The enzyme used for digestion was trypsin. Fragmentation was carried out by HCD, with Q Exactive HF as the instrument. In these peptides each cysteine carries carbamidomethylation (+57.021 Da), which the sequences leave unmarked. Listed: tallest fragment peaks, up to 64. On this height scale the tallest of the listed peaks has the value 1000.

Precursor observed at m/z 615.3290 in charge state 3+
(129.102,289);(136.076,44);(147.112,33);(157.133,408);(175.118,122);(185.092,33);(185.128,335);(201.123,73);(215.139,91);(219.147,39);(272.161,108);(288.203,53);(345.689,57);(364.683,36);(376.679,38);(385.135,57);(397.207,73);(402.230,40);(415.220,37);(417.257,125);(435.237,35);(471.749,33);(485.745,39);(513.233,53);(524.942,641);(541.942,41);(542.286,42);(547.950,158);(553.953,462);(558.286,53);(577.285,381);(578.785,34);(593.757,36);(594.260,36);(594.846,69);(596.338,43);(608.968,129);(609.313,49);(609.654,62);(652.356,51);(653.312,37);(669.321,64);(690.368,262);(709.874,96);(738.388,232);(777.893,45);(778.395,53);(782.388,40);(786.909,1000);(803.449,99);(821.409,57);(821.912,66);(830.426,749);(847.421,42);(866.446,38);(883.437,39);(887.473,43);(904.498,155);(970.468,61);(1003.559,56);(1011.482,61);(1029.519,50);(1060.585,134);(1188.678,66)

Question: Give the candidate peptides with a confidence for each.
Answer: ALSPGDDKGVTLLCGGKR
Posterior probability: 0.99

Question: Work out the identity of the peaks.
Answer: 175.118 = y1, 417.257 = y4, 577.285 = y5, 690.368 = y6, 345.689 = y6(2+), 803.449 = y7, 402.230 = y7(2+), 904.498 = y8, 1003.559 = y9, 1060.585 = y10, 1188.678 = y11, 594.846 = y11(2+), 652.356 = y12(2+), 709.874 = y13(2+), 738.388 = y14(2+), 786.909 = y15(2+), 524.942 = y15(3+), 830.426 = y16(2+), 553.953 = y16(3+), 185.128 = b2, 272.161 = b3, 887.473 = y8-NH3, 777.893 = y15-H2O(2+), 778.395 = y15-NH3(2+), 821.409 = y16-H2O(2+), 821.912 = y16-NH3(2+), 157.133 = a2, 609.313 = prec-H2O(3+), 609.654 = prec-NH3(3+), 185.092 = internal-SP, 201.123 = internal-LS, 215.139 = internal-TL, 385.135 = internal-PGDD